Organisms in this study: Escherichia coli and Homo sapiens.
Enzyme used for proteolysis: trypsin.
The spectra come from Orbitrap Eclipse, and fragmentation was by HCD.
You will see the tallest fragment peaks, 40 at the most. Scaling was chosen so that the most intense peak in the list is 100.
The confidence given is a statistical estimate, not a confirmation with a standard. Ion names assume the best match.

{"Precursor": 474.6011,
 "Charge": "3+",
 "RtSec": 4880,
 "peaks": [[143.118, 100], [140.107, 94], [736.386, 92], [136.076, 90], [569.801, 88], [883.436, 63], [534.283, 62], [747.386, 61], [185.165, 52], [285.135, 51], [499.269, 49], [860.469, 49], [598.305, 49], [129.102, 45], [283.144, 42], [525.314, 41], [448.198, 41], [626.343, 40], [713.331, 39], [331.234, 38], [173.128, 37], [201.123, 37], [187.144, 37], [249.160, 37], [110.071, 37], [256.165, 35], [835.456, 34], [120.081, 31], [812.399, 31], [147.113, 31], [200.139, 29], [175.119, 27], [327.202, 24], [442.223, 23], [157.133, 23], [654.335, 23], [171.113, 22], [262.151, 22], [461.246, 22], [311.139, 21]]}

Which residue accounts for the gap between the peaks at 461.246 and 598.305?
Gap 137.059: histidine (H), residue mass 137.059.

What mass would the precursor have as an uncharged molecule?
From (m/z − 1.00728) × 3 we get 1420.781 Da.

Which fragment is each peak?
- H immonium, 110.071
- a2, 143.118
- b2, 171.113
- y1, 175.119
- internal AK(prop)A, 327.202
- y8++, 442.223
- y4, 461.246
- y9++, 534.283
- y10++, 569.801
- y5, 598.305
- y11++, 626.343
- y6, 713.331
- y7, 812.399
- y8, 883.436

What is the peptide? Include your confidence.
GIIAK(prop)AVDHATNR
Estimated confidence: 90%